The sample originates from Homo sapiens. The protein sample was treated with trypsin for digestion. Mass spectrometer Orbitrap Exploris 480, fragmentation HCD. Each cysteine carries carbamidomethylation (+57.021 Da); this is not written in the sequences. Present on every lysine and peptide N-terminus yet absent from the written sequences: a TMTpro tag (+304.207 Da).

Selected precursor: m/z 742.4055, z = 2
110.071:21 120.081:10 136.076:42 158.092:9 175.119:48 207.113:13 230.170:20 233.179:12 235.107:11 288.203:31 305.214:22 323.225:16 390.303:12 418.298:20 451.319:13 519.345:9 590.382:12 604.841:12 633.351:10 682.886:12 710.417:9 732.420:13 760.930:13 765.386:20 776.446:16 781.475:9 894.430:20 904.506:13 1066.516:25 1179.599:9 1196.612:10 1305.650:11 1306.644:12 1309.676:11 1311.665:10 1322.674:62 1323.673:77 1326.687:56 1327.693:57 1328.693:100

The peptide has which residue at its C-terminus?
Arginine (R)

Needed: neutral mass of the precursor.
1482.796 Da, which is the difference m/z − 1.00728 multiplied by 2.

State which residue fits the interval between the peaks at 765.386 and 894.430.
The observed gap, 129.044, agrees with the residue mass of glutamine (Q) with deamidation, 129.043.

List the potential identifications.
ITAQ[+0.9840]GQYELR
Assignment confidence: 99%

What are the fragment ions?
y1 175.119 | y2 288.203 | y6 765.386 | y7 894.430 | y9 1066.516 | b1 418.298 | b2 519.345 | b3 590.382 | b5 776.446 | b6 904.506 | b8 1196.612 | y1-NH3 158.092 | a1 390.303 | immonium Y 136.076 | whole tag 305.214

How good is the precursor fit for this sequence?
The calculated m/z equals 742.4074; accordingly, the error equals -2.6 ppm.

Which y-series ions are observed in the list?
y1, y2, y6, y7 and y9.

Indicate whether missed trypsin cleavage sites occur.
There are none.